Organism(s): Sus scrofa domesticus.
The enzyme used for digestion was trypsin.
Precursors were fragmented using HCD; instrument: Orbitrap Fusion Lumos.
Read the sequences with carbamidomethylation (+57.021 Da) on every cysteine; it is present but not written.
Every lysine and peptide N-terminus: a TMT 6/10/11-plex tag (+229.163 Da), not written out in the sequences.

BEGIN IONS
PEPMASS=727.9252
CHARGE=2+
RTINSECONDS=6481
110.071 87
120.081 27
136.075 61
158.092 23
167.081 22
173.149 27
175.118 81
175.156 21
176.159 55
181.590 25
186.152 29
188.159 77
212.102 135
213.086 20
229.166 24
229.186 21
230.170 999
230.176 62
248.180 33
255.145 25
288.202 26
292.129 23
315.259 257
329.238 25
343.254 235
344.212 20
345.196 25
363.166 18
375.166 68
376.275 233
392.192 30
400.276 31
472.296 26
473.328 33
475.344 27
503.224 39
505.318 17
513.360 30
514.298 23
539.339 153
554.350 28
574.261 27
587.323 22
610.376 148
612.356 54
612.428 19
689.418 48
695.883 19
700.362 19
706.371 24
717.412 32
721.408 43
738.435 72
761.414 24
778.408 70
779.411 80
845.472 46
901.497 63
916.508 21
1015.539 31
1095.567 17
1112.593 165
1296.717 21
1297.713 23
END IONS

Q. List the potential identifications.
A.
* LPNYQAYK	99%

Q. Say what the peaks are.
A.
136.08  Imm-Y
230.17  whole tag
315.26  a1
343.25  b1
363.17  YQA internal
375.17  PNY internal
376.28  y1
503.22  PNYQ internal
539.34  y2
554.35  b3
574.26  PNYQA internal
610.38  y3
689.42  a4
717.41  b4
721.41  y4-NH3
738.44  y4
845.47  b5
901.50  y5
916.51  b6
1015.54  y6
1095.57  y7-NH3
1112.59  y7

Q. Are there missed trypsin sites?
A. None were missed.

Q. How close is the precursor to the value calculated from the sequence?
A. m/z calculated: 727.9240. Resulting error: +1.6 ppm.